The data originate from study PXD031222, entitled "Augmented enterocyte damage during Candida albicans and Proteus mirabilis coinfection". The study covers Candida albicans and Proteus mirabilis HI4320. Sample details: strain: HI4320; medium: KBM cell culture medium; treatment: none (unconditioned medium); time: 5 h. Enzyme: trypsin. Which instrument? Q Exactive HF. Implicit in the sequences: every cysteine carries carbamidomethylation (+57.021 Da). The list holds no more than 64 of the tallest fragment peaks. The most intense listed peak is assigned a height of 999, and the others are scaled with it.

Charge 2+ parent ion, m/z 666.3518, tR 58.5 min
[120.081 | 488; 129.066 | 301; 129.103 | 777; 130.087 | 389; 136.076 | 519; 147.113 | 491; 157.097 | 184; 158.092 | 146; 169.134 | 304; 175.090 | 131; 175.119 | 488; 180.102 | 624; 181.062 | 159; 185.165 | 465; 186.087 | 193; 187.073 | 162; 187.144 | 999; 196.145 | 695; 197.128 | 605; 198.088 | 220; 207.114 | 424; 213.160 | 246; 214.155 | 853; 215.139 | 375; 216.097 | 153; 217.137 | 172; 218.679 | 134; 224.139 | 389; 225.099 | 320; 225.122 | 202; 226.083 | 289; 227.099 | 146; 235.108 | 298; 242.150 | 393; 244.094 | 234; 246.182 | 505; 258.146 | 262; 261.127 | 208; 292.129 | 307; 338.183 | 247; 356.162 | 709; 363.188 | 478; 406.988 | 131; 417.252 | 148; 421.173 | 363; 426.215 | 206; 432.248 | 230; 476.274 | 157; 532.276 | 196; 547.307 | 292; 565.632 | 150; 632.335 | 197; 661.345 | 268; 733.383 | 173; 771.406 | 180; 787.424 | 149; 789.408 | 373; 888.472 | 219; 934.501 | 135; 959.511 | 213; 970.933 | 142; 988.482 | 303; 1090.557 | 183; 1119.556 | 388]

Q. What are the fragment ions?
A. 129.103: y1-H2O; 130.087: y1-NH3; 147.113: y1; 214.155: a2; 224.139: b2-H2O; 225.122: b2-NH3; 242.150: b2; 258.146: y2-H2O; 356.162: b3-NH3; 363.188: y3; 426.215: b4-H2O; 476.274: y4; 547.307: y5; 661.345: y6; 771.406: y7-H2O; 789.408: y7; 888.472: y8; 959.511: y9; 1090.557: y10

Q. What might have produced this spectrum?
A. QLMAVQNALSEK
Confidence: secure, 99%

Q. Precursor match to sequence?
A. -1.8 ppm, based on a calculated m/z of 666.3530.